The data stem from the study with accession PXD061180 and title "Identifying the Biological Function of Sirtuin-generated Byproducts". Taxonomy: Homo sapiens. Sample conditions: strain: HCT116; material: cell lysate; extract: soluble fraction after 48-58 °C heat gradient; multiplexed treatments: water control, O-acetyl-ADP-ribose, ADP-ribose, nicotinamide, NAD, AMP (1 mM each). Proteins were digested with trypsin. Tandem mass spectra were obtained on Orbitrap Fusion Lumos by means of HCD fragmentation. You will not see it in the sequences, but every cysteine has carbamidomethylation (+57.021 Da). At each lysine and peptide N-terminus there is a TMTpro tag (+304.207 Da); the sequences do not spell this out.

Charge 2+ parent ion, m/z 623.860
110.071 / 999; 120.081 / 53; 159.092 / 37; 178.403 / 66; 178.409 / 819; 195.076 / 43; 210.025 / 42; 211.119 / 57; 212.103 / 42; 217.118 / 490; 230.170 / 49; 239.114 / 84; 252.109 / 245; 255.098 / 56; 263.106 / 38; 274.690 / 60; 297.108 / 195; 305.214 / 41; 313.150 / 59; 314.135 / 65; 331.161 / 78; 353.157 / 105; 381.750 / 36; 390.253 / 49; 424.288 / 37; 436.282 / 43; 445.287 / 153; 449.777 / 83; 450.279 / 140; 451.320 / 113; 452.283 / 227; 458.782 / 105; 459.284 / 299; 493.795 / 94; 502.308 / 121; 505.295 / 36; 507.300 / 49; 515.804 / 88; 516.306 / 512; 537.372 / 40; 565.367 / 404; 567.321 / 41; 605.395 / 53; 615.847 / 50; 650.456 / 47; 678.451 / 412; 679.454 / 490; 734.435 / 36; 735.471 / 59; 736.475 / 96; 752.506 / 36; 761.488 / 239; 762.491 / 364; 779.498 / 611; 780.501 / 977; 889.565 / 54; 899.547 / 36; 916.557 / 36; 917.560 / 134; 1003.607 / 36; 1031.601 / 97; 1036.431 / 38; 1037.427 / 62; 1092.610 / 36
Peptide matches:
* FLITHNPT: 0.98
Mods: only the fixed ones | Elemental formula: C52[13C]7H92N12[15N]2O15 | Cleavages seen: 6 of 7 | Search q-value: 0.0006 | Peptide ends: one end was not made by the enzyme | Stretches of unproven order: P7-T8
Labelled peaks:
110.071,imm(H)
779.498,b4+
217.118,y2+
678.451,b3+
565.367,b2+
761.488,b4-H2O+
452.283,b1+
458.782,b5++
353.157,int THN
515.804,b6++
449.777,b5-H2O++
331.161,y3+
314.135,y3-NH3+
313.150,y3-H2O+
120.081,imm(F)
650.456,a3+
305.214,cleaved tag
537.372,a2+
424.288,a1+
916.557,b5+